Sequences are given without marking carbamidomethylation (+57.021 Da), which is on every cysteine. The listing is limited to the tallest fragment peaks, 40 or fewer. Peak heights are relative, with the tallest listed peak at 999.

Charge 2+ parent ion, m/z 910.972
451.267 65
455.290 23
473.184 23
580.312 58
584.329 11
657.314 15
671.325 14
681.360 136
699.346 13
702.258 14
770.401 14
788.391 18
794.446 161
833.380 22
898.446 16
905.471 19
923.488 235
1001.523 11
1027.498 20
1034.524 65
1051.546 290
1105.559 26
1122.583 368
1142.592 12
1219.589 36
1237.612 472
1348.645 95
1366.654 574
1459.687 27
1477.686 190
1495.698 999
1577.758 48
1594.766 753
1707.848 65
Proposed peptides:
* ILVEEDAQELTELYR, 0.99
Formula: C80H129N19O29
Calculated mass: 1819.9204 Da
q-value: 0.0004
Annotation:
1495.698 → y12
1594.766 → y13
1366.654 → y11
1237.612 → y10
1122.583 → y9
1051.546 → y8
923.488 → y7
1477.686 → y12-18
794.446 → y6
681.360 → y5
1348.645 → y11-18
451.267 → y3
1034.524 → y8-17
1707.848 → y14
580.312 → y4
1105.559 → y9-17
455.290 → b4
1027.498 → b9
905.471 → y7-18
770.401 → b7
584.329 → b5

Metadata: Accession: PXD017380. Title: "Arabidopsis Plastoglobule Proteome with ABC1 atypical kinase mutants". The sample was sourced from Arabidopsis thaliana. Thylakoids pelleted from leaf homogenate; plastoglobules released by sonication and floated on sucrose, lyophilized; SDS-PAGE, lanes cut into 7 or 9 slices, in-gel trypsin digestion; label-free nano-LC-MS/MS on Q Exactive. Recorded for this sample: strain: Col-0; time: 2.5 weeks growth; medium: soil, 16 hour photoperiod. Protease for the digest: trypsin. MS instrument: Q Exactive.